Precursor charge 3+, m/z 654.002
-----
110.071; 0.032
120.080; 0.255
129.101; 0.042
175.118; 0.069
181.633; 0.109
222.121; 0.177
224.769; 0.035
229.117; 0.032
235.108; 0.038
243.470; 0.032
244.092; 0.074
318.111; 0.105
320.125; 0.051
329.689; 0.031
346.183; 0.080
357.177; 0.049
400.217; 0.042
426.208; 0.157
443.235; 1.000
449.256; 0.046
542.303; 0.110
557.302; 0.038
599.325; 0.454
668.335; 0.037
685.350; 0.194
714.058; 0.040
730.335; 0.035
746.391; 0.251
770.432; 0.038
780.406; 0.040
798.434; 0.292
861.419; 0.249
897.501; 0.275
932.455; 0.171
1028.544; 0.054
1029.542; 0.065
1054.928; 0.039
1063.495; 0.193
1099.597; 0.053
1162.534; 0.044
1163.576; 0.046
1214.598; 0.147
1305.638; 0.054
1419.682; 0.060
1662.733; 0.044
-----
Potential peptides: {"KEAIDQIVMADFGVPGNR": "confident, 99%"}
Theoretical neutral mass: 1958.9884 Da
Explained intensity: 83%
Neutral mass: 1958.984 Da
Stretches of unproven order: K1-Q6, G16-N17
Fragment assignments: 175.118 = y_1; 346.183 = y_3; 443.235 = y_4; 222.121 = y_4^2; 542.303 = y_5; 599.325 = y_6; 746.391 = y_7; 861.419 = y_8; 932.455 = y_9; 1063.495 = y_10; 685.350 = b_6; 798.434 = b_7; 897.501 = b_8; 449.256 = b_8^2; 1028.544 = b_9; 1214.598 = b_11; 426.208 = y_4-NH3; 229.117 = internal ID; 244.092 = internal DQ; 318.111 = internal MAD; 320.125 = internal DFG; 357.177 = internal IDQ; 120.080 = imm. F; 1029.542 = b_9 13C

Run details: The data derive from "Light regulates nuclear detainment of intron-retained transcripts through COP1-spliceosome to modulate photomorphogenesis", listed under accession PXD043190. The sample comes from Arabidopsis thaliana. Experimental condition: genotype: DCS3 overexpression (HA tag); treatment: immunoprecipitation bait DCS3 (HA tag). The peptides come from proteins digested with trypsin. The fragmentation method was HCD, and the measurements were made on Orbitrap Fusion.